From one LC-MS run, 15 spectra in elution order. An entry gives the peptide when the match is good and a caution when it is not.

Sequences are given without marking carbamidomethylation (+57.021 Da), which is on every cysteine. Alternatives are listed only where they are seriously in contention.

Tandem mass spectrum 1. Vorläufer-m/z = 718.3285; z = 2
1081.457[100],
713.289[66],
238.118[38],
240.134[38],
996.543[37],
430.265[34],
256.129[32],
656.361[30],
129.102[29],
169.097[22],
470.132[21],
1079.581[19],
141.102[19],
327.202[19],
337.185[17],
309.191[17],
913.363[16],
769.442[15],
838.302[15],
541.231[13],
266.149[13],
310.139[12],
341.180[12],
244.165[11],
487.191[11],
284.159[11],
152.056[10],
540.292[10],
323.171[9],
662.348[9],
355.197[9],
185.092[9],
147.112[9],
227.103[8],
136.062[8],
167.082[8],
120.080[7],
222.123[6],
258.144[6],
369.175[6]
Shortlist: {"APSVPAAEPEY(ph)PK": "99%"}
Protein: Adenylate kinase 2, mitochondrial (AK2, P54819); Position in protein: 2-14; Order not shown by the fragments: A1-P2, P5-A6, A7-E8, P9-E10
Fragment ions:
1081.457[100] <y9>,
713.289[66] <y5>,
238.118[38] <b3-18>,
240.134[38] <internal PAA>,
996.543[37] <unknown>,
430.265[34] <unknown>,
256.129[32] <b3>,
656.361[30] <unknown>,
129.102[29] <y1-18>,
169.097[22] <b2>,
470.132[21] <internal PEY(ph)>,
1079.581[19] <unknown>,
141.102[19] <a2>,
327.202[19] <a4>,
337.185[17] <b4-18>,
309.191[17] <unknown>,
913.363[16] <y7>,
769.442[15] <unknown>,
838.302[15] <unknown>,
541.231[13] <y9^2>,
266.149[13] <internal PSV-18>,
310.139[12] <unknown>,
341.180[12] <unknown>,
244.165[11] <y2>,
487.191[11] <y3>,
284.159[11] <internal PSV>,
152.056[10] <unknown>,
540.292[10] <unknown>,
323.171[9] <unknown>,
662.348[9] <unknown>,
355.197[9] <b4>,
185.092[9] <internal PS>,
147.112[9] <y1>,
227.103[8] <internal EP>,
136.062[8] <unknown>,
167.082[8] <internal PS-18>,
120.080[7] <unknown>,
222.123[6] <unknown>,
258.144[6] <unknown>,
369.175[6] <internal PAAE>

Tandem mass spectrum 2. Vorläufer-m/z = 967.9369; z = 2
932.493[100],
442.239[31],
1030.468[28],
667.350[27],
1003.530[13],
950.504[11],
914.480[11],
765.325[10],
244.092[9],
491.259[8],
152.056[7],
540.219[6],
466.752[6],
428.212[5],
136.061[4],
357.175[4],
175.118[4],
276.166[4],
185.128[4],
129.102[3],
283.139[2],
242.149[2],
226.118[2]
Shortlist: {"ALQDMSSTAPPAPQPS(ph)TR": "85%", "ALQDMSSTAPPAPQPST(ph)R": "5%"}
These differ only in where the modification sits.
Protein: Phosphatidylinositol 3,4,5-trisphosphate 5-phosphatase 2 (INPPL1, O15357); Position in protein: 285-302; Order not shown by the fragments: A1-L2, Q3-D4, M5-A9, P10-A12, P13-Q14, P15-S16
Fragment ions, taking the likeliest candidate:
932.493[100] <y9-98>,
442.239[31] <y4-98>,
1030.468[28] <y9>,
667.350[27] <y6-98>,
1003.530[13] <y10-98>,
950.504[11] <unknown>,
914.480[11] <unknown>,
765.325[10] <y6>,
244.092[9] <internal QD>,
491.259[8] <internal PPAPQ>,
152.056[7] <unknown>,
540.219[6] <y4>,
466.752[6] <y9-98^2>,
428.212[5] <b4>,
136.061[4] <unknown>,
357.175[4] <internal LQD>,
175.118[4] <y1>,
276.166[4] <y2>,
185.128[4] <b2>,
129.102[3] <unknown>,
283.139[2] <unknown>,
242.149[2] <internal LQ>,
226.118[2] <internal PQ>

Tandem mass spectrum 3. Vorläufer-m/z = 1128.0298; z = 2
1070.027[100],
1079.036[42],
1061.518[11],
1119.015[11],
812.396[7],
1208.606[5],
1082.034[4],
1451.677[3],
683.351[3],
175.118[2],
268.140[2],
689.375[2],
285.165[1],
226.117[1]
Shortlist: {"QRPVPQPSSAS(ph)LDEYTLMR": "30%", "QRPVPQPSS(ph)ASLDEYTLMR": "30%", "QRPVPQPS(ph)SASLDEYTLMR": "30%"}
These differ only in where the modification sits.
Protein: Insulin receptor substrate 2 (IRS2, Q9Y4H2); Position in protein: 584-602
Fragment ions, taking the likeliest candidate:
1070.027[100] <unknown>,
1079.036[42] <parent-98^2>,
1061.518[11] <unknown>,
1119.015[11] <parent-18^2>,
812.396[7] <y6>,
1208.606[5] <unknown>,
1082.034[4] <unknown>,
1451.677[3] <y13-98>,
683.351[3] <y5>,
175.118[2] <y1>,
268.140[2] <b2-17>,
689.375[2] <b6-17>,
285.165[1] <b2>,
226.117[1] <unknown>

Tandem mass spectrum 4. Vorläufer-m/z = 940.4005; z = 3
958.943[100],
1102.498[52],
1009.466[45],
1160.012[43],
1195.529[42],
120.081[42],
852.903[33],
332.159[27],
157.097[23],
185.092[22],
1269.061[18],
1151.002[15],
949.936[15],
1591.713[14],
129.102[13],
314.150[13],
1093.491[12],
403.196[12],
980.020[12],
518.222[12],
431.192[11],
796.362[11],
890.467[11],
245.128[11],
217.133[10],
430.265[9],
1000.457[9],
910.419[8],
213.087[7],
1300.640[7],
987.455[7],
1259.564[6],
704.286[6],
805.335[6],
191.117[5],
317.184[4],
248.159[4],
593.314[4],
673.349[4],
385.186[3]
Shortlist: {"SPFADGETPDICMDNIRENEIS(ph)TK": "95%"}
Protein: Protein EVI2B (EVI2B, P34910); Position in protein: 242-265; Order not shown by the fragments: S1-P2, G6-E7, P9-S22, T23-K24
Fragment ions:
958.943[100] <y16-98^2>,
1102.498[52] <y19-98^2>,
1009.466[45] <y17-98^2>,
1160.012[43] <y20-98^2>,
1195.529[42] <y21-98^2>,
120.081[42] <F immonium>,
852.903[33] <y14-98^2>,
332.159[27] <b3>,
157.097[23] <a2>,
185.092[22] <b2>,
1269.061[18] <y22-98^2>,
1151.002[15] <unknown>,
949.936[15] <unknown>,
1591.713[14] <y13-98>,
129.102[13] <y1-18>,
314.150[13] <b3-18>,
1093.491[12] <unknown>,
403.196[12] <b4>,
980.020[12] <unknown>,
518.222[12] <b5>,
431.192[11] <internal PFAD>,
796.362[11] <y13-98^2>,
890.467[11] <unknown>,
245.128[11] <internal PF>,
217.133[10] <internal PF-28>,
430.265[9] <y4-98>,
1000.457[9] <unknown>,
910.419[8] <y15-98^2>,
213.087[7] <internal PD>,
1300.640[7] <y11-98>,
987.455[7] <unknown>,
1259.564[6] <unknown>,
704.286[6] <b7>,
805.335[6] <b8>,
191.117[5] <unknown>,
317.184[4] <y3-98>,
248.159[4] <y2>,
593.314[4] <y10-98^2>,
673.349[4] <y6-98>,
385.186[3] <b4-18>

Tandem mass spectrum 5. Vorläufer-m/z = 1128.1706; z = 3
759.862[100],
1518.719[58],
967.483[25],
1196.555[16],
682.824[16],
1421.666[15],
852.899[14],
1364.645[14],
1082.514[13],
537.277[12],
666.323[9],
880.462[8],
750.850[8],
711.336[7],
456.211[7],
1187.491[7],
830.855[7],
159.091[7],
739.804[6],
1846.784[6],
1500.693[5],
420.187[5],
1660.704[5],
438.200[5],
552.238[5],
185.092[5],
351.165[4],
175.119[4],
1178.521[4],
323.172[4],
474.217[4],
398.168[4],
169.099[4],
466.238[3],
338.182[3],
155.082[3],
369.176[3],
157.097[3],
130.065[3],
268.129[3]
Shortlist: {"SPTTSPIY(ph)HNGQDLSWPGPANDSTLEAQYR": "65%", "SPTTS(ph)PIYHNGQDLSWPGPANDSTLEAQYR": "25%"}
These differ only in where the modification sits.
Protein: Docking protein 3 (DOK3, Q7L591); Position in protein: 425-454
Fragment ions, taking the likeliest candidate:
759.862[100] <y14^2>,
1518.719[58] <y14>,
967.483[25] <y8>,
1196.555[16] <y10>,
682.824[16] <y12^2>,
1421.666[15] <y13>,
852.899[14] <y15^2>,
1364.645[14] <y12>,
1082.514[13] <y9>,
537.277[12] <y4>,
666.323[9] <y5>,
880.462[8] <unknown>,
750.850[8] <y14-18^2>,
711.336[7] <y13^2>,
456.211[7] <b5-18>,
1187.491[7] <unknown>,
830.855[7] <b15-18^2>,
159.091[7] <W immonium>,
739.804[6] <b13^2>,
1846.784[6] <b16-18>,
1500.693[5] <unknown>,
420.187[5] <unknown>,
1660.704[5] <b15-18>,
438.200[5] <unknown>,
552.238[5] <internal PGPAND>,
185.092[5] <b2>,
351.165[4] <unknown>,
175.119[4] <y1>,
1178.521[4] <unknown>,
323.172[4] <internal PGPA>,
474.217[4] <b5>,
398.168[4] <internal PAND>,
169.099[4] <internal PA>,
466.238[3] <y3>,
338.182[3] <y2>,
155.082[3] <internal PG>,
369.176[3] <b4-18>,
157.097[3] <a2>,
130.065[3] <unknown>,
268.129[3] <b3-18>

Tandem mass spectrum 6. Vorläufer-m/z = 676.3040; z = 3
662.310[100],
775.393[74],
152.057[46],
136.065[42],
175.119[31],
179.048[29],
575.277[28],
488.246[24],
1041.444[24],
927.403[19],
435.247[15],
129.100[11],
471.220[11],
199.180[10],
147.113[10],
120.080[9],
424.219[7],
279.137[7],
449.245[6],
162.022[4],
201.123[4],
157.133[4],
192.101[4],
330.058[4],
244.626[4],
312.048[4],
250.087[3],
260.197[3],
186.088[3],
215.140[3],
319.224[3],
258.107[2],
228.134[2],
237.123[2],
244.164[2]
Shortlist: {"LLS(ph)SNEDDANILSSPTDR": "45%", "LLSS(ph)NEDDANILSSPTDR": "45%"}
These differ only in where the modification sits.
Protein: Mediator of RNA polymerase II transcription subunit 24 (MED24, O75448); Position in protein: 860-877
Fragment ions, taking the likeliest candidate:
662.310[100] <y6>,
775.393[74] <y7>,
152.057[46] <unknown>,
136.065[42] <unknown>,
175.119[31] <y1>,
179.048[29] <unknown>,
575.277[28] <y5>,
488.246[24] <y4>,
1041.444[24] <b10-98>,
927.403[19] <b9-98>,
435.247[15] <unknown>,
129.100[11] <unknown>,
471.220[11] <y4-17>,
199.180[10] <a2>,
147.113[10] <unknown>,
120.080[9] <unknown>,
424.219[7] <unknown>,
279.137[7] <y5-18^2>,
449.245[6] <unknown>,
162.022[4] <unknown>,
201.123[4] <internal LS>,
157.133[4] <unknown>,
192.101[4] <unknown>,
330.058[4] <unknown>,
244.626[4] <y4^2>,
312.048[4] <unknown>,
250.087[3] <unknown>,
260.197[3] <unknown>,
186.088[3] <internal AN>,
215.140[3] <unknown>,
319.224[3] <unknown>,
258.107[2] <unknown>,
228.134[2] <internal NI>,
237.123[2] <unknown>,
244.164[2] <unknown>

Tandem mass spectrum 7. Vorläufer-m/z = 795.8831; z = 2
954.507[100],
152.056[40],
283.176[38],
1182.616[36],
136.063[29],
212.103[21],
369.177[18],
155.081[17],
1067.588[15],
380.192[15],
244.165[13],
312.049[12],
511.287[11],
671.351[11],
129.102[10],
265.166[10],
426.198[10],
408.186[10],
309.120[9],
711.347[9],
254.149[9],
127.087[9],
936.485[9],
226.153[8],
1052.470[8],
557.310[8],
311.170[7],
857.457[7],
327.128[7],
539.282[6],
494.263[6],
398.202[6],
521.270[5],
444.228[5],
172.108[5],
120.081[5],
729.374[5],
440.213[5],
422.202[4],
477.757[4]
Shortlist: {"GPGVDLPSVNLS(ph)MPK": "99%"}
Protein: Neuroblast differentiation-associated protein AHNAK (AHNAK, Q09666); Position in protein: 5282-5296; Order not shown by the fragments: G1-P2, P7-N10, L11-M13, P14-K15
Fragment ions:
954.507[100] <y9-98>,
152.056[40] <unknown>,
283.176[38] <a4>,
1182.616[36] <y11-98>,
136.063[29] <unknown>,
212.103[21] <b3>,
369.177[18] <internal PGVD>,
155.081[17] <b2>,
1067.588[15] <y10-98>,
380.192[15] <unknown>,
244.165[13] <y2>,
312.049[12] <unknown>,
511.287[11] <a6>,
671.351[11] <y6-98>,
129.102[10] <y1-18>,
265.166[10] <unknown>,
426.198[10] <b5>,
408.186[10] <b5-18>,
309.120[9] <unknown>,
711.347[9] <unknown>,
254.149[9] <internal PGV>,
127.087[9] <a2>,
936.485[9] <b10>,
226.153[8] <y2-18>,
1052.470[8] <unknown>,
557.310[8] <y5-98>,
311.170[7] <b4>,
857.457[7] <y8-98>,
327.128[7] <unknown>,
539.282[6] <b6>,
494.263[6] <unknown>,
398.202[6] <a5>,
521.270[5] <b6-18>,
444.228[5] <y4-98>,
172.108[5] <unknown>,
120.081[5] <unknown>,
729.374[5] <unknown>,
440.213[5] <unknown>,
422.202[4] <unknown>,
477.757[4] <y9-98^2>

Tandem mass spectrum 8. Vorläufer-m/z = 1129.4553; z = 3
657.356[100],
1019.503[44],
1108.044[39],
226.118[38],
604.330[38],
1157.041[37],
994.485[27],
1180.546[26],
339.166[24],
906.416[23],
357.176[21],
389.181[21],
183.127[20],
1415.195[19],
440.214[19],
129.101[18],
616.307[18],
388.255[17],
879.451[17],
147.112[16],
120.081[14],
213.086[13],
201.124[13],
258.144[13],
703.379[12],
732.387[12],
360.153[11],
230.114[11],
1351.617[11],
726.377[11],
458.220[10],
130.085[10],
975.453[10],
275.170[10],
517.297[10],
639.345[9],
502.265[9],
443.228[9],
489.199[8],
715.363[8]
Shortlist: {"LPPTFFCGVCS(ph)DTDEDNGNGEDFQSELQK": "50%", "LPPTFFCGVCSDT(ph)DEDNGNGEDFQSELQK": "40%"}
These differ only in where the modification sits.
Protein: E3 SUMO-protein ligase RanBP2 (RANBP2, P49792); Position in protein: 2731-2759
Fragment ions, taking the likeliest candidate:
657.356[100] <unknown>,
1019.503[44] <b9>,
1108.044[39] <unknown>,
226.118[38] <unknown>,
604.330[38] <y5>,
1157.041[37] <unknown>,
994.485[27] <y8>,
1180.546[26] <y10>,
339.166[24] <unknown>,
906.416[23] <unknown>,
357.176[21] <unknown>,
389.181[21] <unknown>,
183.127[20] <unknown>,
1415.195[19] <unknown>,
440.214[19] <unknown>,
129.101[18] <y1-18>,
616.307[18] <unknown>,
388.255[17] <y3>,
879.451[17] <y7>,
147.112[16] <y1>,
120.081[14] <F immonium>,
213.086[13] <unknown>,
201.124[13] <unknown>,
258.144[13] <y2-17>,
703.379[12] <b6>,
732.387[12] <y6>,
360.153[11] <unknown>,
230.114[11] <unknown>,
1351.617[11] <y12>,
726.377[11] <unknown>,
458.220[10] <unknown>,
130.085[10] <y1-17>,
975.453[10] <unknown>,
275.170[10] <y2>,
517.297[10] <y4>,
639.345[9] <unknown>,
502.265[9] <unknown>,
443.228[9] <internal PPTF>,
489.199[8] <unknown>,
715.363[8] <y6-17>

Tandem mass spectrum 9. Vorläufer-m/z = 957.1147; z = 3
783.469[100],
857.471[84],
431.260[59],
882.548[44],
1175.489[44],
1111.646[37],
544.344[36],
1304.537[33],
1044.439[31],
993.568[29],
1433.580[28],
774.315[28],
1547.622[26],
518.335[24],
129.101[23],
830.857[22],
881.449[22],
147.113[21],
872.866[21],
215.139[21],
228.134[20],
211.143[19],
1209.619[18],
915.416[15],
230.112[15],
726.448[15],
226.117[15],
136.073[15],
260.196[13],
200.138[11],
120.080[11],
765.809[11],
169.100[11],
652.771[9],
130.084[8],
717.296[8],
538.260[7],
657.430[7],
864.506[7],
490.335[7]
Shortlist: {"ITNDAREDEMEENLTQVGS(ph)ILGNLK": "99%"}
Protein: Synaptosomal-associated protein 23 (SNAP23, O00161); Position in protein: 143-167; Order not shown by the fragments: I1-T2, N3-D8, E9-M10, T15-V17, G18-S19, G22-N23
Fragment ions:
783.469[100] <y8-98>,
857.471[84] <unknown>,
431.260[59] <y4>,
882.548[44] <unknown>,
1175.489[44] <b10>,
1111.646[37] <y11-98>,
544.344[36] <y5>,
1304.537[33] <b11>,
1044.439[31] <unknown>,
993.568[29] <unknown>,
1433.580[28] <b12>,
774.315[28] <b13^2>,
1547.622[26] <b13>,
518.335[24] <unknown>,
129.101[23] <y1-18>,
830.857[22] <b14^2>,
881.449[22] <y8>,
147.113[21] <y1>,
872.866[21] <b15-17^2>,
215.139[21] <b2>,
228.134[20] <internal NL>,
211.143[19] <unknown>,
1209.619[18] <y11>,
915.416[15] <b8>,
230.112[15] <internal TQ>,
726.448[15] <y7-98>,
226.117[15] <unknown>,
136.073[15] <unknown>,
260.196[13] <y2>,
200.138[11] <internal NL-28>,
120.080[11] <unknown>,
765.809[11] <b13-17^2>,
169.100[11] <unknown>,
652.771[9] <b11^2>,
130.084[8] <y1-17>,
717.296[8] <b12^2>,
538.260[7] <unknown>,
657.430[7] <y6>,
864.506[7] <unknown>,
490.335[7] <unknown>

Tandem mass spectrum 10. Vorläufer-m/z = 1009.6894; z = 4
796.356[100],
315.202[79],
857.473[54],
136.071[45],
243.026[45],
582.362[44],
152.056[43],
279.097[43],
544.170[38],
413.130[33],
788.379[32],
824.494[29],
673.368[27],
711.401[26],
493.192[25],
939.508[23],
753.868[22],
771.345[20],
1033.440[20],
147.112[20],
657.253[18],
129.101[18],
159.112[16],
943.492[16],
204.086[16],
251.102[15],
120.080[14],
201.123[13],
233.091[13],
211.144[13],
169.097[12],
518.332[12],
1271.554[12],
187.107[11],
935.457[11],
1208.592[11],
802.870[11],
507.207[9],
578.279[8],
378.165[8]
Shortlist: {"YDVDLSLTTQDTEHDMVISTS(ph)PSGGS(ph)EADIEGPLPAK": "20%", "YDVDLSLTTQDTEHDMVISTS(ph)PS(ph)GGSEADIEGPLPAK": "10%", "YDVDLS(ph)LTTQDTEHDMVISTSPSGGS(ph)EADIEGPLPAK": "10%", "YDVDLSLTTQDTEHDMVIS(ph)TSPSGGS(ph)EADIEGPLPAK": "5%", "other": "55%"}
These differ only in where the modification sits.
Fragment ions, taking the likeliest candidate:
796.356[100] <unknown>,
315.202[79] <y3>,
857.473[54] <unknown>,
136.071[45] <unknown>,
243.026[45] <unknown>,
582.362[44] <y6>,
152.056[43] <unknown>,
279.097[43] <b2>,
544.170[38] <unknown>,
413.130[33] <unknown>,
788.379[32] <b7-18>,
824.494[29] <y8>,
673.368[27] <unknown>,
711.401[26] <y7>,
493.192[25] <b4>,
939.508[23] <y9>,
753.868[22] <y16-98^2>,
771.345[20] <unknown>,
1033.440[20] <unknown>,
147.112[20] <y1>,
657.253[18] <unknown>,
129.101[18] <y1-18>,
159.112[16] <unknown>,
943.492[16] <unknown>,
204.086[16] <unknown>,
251.102[15] <a2>,
120.080[14] <unknown>,
201.123[13] <y2-17>,
233.091[13] <unknown>,
211.144[13] <unknown>,
169.097[12] <unknown>,
518.332[12] <unknown>,
1271.554[12] <unknown>,
187.107[11] <unknown>,
935.457[11] <unknown>,
1208.592[11] <unknown>,
802.870[11] <y16^2>,
507.207[9] <unknown>,
578.279[8] <unknown>,
378.165[8] <b3>

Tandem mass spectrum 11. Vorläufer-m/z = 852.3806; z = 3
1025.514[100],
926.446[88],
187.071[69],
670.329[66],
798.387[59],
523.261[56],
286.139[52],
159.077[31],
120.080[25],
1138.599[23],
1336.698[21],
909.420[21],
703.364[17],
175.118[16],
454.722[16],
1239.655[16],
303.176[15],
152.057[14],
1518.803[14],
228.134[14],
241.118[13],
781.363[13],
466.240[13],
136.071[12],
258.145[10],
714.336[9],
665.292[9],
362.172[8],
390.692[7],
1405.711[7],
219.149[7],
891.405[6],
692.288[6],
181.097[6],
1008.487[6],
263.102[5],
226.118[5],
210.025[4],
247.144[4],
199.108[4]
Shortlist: {"DAVFDGSSCIS(ph)PTIVQQFGYQR": "99%"}
Protein: RAF proto-oncogene serine/threonine-protein kinase (RAF1, P04049); Position in protein: 19-40; Order not shown by the fragments: D1-A2, F4-S7, S8-S11
Fragment ions:
1025.514[100] <y8>,
926.446[88] <y7>,
187.071[69] <b2>,
670.329[66] <y5>,
798.387[59] <y6>,
523.261[56] <y4>,
286.139[52] <b3>,
159.077[31] <a2>,
120.080[25] <F immonium>,
1138.599[23] <y9>,
1336.698[21] <y11>,
909.420[21] <y7-17>,
703.364[17] <y12-98^2>,
175.118[16] <y1>,
454.722[16] <unknown>,
1239.655[16] <y10>,
303.176[15] <y2>,
152.057[14] <unknown>,
1518.803[14] <y13-98>,
228.134[14] <internal VQ>,
241.118[13] <unknown>,
781.363[13] <y6-17>,
466.240[13] <y3>,
136.071[12] <unknown>,
258.145[10] <a3>,
714.336[9] <unknown>,
665.292[9] <unknown>,
362.172[8] <internal VFD>,
390.692[7] <unknown>,
1405.711[7] <y12-98>,
219.149[7] <internal VF-28>,
891.405[6] <unknown>,
692.288[6] <b7>,
181.097[6] <internal PT-18>,
1008.487[6] <y8-17>,
263.102[5] <internal FD>,
226.118[5] <unknown>,
210.025[4] <unknown>,
247.144[4] <internal VF>,
199.108[4] <internal PT>

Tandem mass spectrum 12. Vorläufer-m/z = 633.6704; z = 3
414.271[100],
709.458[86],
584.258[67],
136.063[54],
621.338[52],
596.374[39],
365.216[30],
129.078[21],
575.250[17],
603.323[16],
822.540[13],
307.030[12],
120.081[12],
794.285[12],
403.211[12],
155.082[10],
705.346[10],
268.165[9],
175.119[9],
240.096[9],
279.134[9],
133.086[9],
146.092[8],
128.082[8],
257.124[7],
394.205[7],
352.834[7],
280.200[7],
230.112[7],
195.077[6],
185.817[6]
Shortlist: {"QQPPLGPSSSLLS(ph)LPGLK": "90%"}
Protein: TBC1 domain family member 10B (TBC1D10B, Q4KMP7); Position in protein: 649-666; Order not shown by the fragments: P3-G6, P7-L14, P15-K18
Fragment ions:
414.271[100] <y4>,
709.458[86] <y7-98>,
584.258[67] <unknown>,
136.063[54] <unknown>,
621.338[52] <b6>,
596.374[39] <y6-98>,
365.216[30] <internal PPLG>,
129.078[21] <unknown>,
575.250[17] <unknown>,
603.323[16] <b6-18>,
822.540[13] <y8-98>,
307.030[12] <unknown>,
120.081[12] <unknown>,
794.285[12] <unknown>,
403.211[12] <unknown>,
155.082[10] <internal GP>,
705.346[10] <unknown>,
268.165[9] <internal PLG>,
175.119[9] <unknown>,
240.096[9] <b2-17>,
279.134[9] <unknown>,
133.086[9] <unknown>,
146.092[8] <unknown>,
128.082[8] <unknown>,
257.124[7] <b2>,
394.205[7] <unknown>,
352.834[7] <unknown>,
280.200[7] <unknown>,
230.112[7] <unknown>,
195.077[6] <unknown>,
185.817[6] <unknown>

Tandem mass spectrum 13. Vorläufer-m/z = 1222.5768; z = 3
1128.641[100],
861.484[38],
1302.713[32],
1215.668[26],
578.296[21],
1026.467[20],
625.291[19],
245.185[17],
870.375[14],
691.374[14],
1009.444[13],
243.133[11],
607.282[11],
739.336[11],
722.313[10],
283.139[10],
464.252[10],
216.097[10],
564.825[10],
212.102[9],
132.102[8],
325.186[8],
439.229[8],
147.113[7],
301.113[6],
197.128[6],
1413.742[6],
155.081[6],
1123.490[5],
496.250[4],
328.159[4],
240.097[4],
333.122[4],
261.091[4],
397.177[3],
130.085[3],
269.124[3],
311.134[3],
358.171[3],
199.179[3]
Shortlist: {"SGSS(ph)PNLNMGVGGPGQVMASQAQQSSPGLGLINSMVK": "65%", "SGS(ph)SPNLNMGVGGPGQVMASQAQQSSPGLGLINSMVK": "15%", "S(ph)GSSPNLNMGVGGPGQVMASQAQQSSPGLGLINSMVK": "10%"}
These differ only in where the modification sits.
Protein: Histone acetyltransferase p300 (EP300, Q09472); Position in protein: 87-123
Fragment ions, taking the likeliest candidate:
1128.641[100] <y11>,
861.484[38] <y8>,
1302.713[32] <y13>,
1215.668[26] <y12>,
578.296[21] <y5>,
1026.467[20] <b11-98>,
625.291[19] <b7-98>,
245.185[17] <unknown>,
870.375[14] <b9-98>,
691.374[14] <y6>,
1009.444[13] <unknown>,
243.133[11] <unknown>,
607.282[11] <unknown>,
739.336[11] <b8-98>,
722.313[10] <unknown>,
283.139[10] <internal PGQ>,
464.252[10] <y4>,
216.097[10] <internal SQ>,
564.825[10] <y11^2>,
212.102[9] <internal PN>,
132.102[8] <unknown>,
325.186[8] <internal PNL>,
439.229[8] <internal PNLN>,
147.113[7] <y1>,
301.113[6] <b4-98>,
197.128[6] <unknown>,
1413.742[6] <y14-17>,
155.081[6] <internal GP>,
1123.490[5] <unknown>,
496.250[4] <unknown>,
328.159[4] <internal QAQ>,
240.097[4] <unknown>,
333.122[4] <internal NSM>,
261.091[4] <unknown>,
397.177[3] <unknown>,
130.085[3] <y1-17>,
269.124[3] <internal GGPG>,
311.134[3] <unknown>,
358.171[3] <internal ASQA>,
199.179[3] <unknown>

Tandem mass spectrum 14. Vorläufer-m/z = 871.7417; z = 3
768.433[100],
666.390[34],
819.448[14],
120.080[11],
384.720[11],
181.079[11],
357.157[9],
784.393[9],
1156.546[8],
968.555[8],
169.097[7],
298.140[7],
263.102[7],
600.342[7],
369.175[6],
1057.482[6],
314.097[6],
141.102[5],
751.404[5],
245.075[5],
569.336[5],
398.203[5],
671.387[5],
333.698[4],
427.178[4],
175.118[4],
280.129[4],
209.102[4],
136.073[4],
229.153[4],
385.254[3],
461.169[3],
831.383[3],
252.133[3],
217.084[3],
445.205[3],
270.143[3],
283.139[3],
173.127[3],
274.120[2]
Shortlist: {"VTFGEDLS(ph)PEVFDESLPANTPLR": "85%", "other": "15%"}
Protein: Cell division cycle-associated protein 2 (CDCA2, Q69YH5); Position in protein: 393-415; Order not shown by the fragments: V1-E14, S15-L16, N19-T20, P21-L22
Fragment ions:
768.433[100] <y7>,
666.390[34] <unknown>,
819.448[14] <unknown>,
120.080[11] <F immonium>,
384.720[11] <y7^2>,
181.079[11] <unknown>,
357.157[9] <unknown>,
784.393[9] <unknown>,
1156.546[8] <b11-98>,
968.555[8] <y9>,
169.097[7] <internal PA>,
298.140[7] <unknown>,
263.102[7] <internal FD>,
600.342[7] <y5>,
369.175[6] <unknown>,
1057.482[6] <b10-98>,
314.097[6] <unknown>,
141.102[5] <internal PA-28>,
751.404[5] <y7-17>,
245.075[5] <internal ED>,
569.336[5] <unknown>,
398.203[5] <unknown>,
671.387[5] <y6>,
333.698[4] <unknown>,
427.178[4] <unknown>,
175.118[4] <y1>,
280.129[4] <unknown>,
209.102[4] <unknown>,
136.073[4] <unknown>,
229.153[4] <unknown>,
385.254[3] <y3>,
461.169[3] <unknown>,
831.383[3] <b8-98>,
252.133[3] <unknown>,
217.084[3] <unknown>,
445.205[3] <unknown>,
270.143[3] <unknown>,
283.139[3] <internal PAN>,
173.127[3] <a2>,
274.120[2] <unknown>

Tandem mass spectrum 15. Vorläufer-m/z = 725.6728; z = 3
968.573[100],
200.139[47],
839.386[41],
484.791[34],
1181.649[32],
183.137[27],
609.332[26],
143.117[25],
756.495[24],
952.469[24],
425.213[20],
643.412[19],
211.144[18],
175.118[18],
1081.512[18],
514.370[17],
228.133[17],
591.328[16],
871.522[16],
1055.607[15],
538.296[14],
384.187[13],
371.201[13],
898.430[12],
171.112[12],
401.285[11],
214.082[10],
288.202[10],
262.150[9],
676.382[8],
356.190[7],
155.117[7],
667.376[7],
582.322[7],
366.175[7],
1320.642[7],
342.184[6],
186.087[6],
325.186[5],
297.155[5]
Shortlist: {"NLPIMSTAS(ph)VEIDDALYSR": "70%", "NLPIMS(ph)TASVEIDDALYSR": "20%", "NLPIMST(ph)ASVEIDDALYSR": "10%"}
These differ only in where the modification sits.
Protein: Ubiquitin-like modifier-activating enzyme 6 (UBA6, A0AVT1); Position in protein: 28-46
Fragment ions, taking the likeliest candidate:
968.573[100] <unknown>,
200.139[47] <a2>,
839.386[41] <y7>,
484.791[34] <unknown>,
1181.649[32] <unknown>,
183.137[27] <unknown>,
609.332[26] <y5>,
143.117[25] <unknown>,
756.495[24] <unknown>,
952.469[24] <y8>,
425.213[20] <y3>,
643.412[19] <unknown>,
211.144[18] <unknown>,
175.118[18] <y1>,
1081.512[18] <y9>,
514.370[17] <unknown>,
228.133[17] <b2>,
591.328[16] <y5-18>,
871.522[16] <unknown>,
1055.607[15] <unknown>,
538.296[14] <y4>,
384.187[13] <unknown>,
371.201[13] <unknown>,
898.430[12] <unknown>,
171.112[12] <unknown>,
401.285[11] <unknown>,
214.082[10] <unknown>,
288.202[10] <unknown>,
262.150[9] <y2>,
676.382[8] <unknown>,
356.190[7] <unknown>,
155.117[7] <unknown>,
667.376[7] <unknown>,
582.322[7] <unknown>,
366.175[7] <unknown>,
1320.642[7] <y12-98>,
342.184[6] <internal PIM>,
186.087[6] <unknown>,
325.186[5] <b3>,
297.155[5] <unknown>

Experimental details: The sample was taken from Homo sapiens. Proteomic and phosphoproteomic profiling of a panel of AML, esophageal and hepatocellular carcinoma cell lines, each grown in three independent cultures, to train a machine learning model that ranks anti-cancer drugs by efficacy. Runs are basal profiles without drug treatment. Experimental condition: material: cancer cell line. The protease here was trypsin. The data come from Q Exactive Plus.